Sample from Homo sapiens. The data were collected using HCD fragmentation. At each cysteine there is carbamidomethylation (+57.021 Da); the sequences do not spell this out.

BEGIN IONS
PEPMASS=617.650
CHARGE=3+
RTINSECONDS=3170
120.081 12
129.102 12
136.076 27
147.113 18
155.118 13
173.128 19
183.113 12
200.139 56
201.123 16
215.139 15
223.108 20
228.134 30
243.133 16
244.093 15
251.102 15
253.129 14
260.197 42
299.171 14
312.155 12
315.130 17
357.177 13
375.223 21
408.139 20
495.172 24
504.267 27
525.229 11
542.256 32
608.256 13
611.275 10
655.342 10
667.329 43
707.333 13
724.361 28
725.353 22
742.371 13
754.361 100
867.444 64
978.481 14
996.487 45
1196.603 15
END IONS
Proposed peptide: NLANELSIELSYEDIK 0.99
PTMs: none | Chemical formula: C81H131N19O30 | Calculated monoisotopic mass: 1849.9309 Da | Matched intensity: 88% | Backbone bonds with an ion: 13 of 15 | Protein: Carnosine N-methyltransferase (CARNMT1, Q8N4J0) | Position in protein: 350-365 | Species: Homo sapiens | Neutral mass: 1849.928 Da
Fragment annotation: [(129.102, "y1-H2O"), (136.076, "Imm-Y"), (147.113, "y1"), (173.128, "int. LS-CO"), (183.113, "int. LS-H2O"), (200.139, "a2"), (201.123, "int. LS"), (215.139, "int. EL-CO"), (223.108, "int. SY-CO"), (228.134, "b2"), (243.133, "int. EL"), (244.093, "int. NE"), (251.102, "int. SY"), (260.197, "y2"), (299.171, "b3"), (315.130, "int. ANE"), (357.177, "int. NEL"), (375.223, "y3"), (408.139, "int. YED"), (495.172, "int. SYED"), (504.267, "y4"), (525.229, "b5-NH3"), (542.256, "b5"), (655.342, "b6"), (667.329, "y5"), (724.361, "b7-H2O"), (742.371, "b7"), (754.361, "y6"), (867.444, "y7"), (978.481, "y8-H2O"), (996.487, "y8"), (1196.603, "y10")]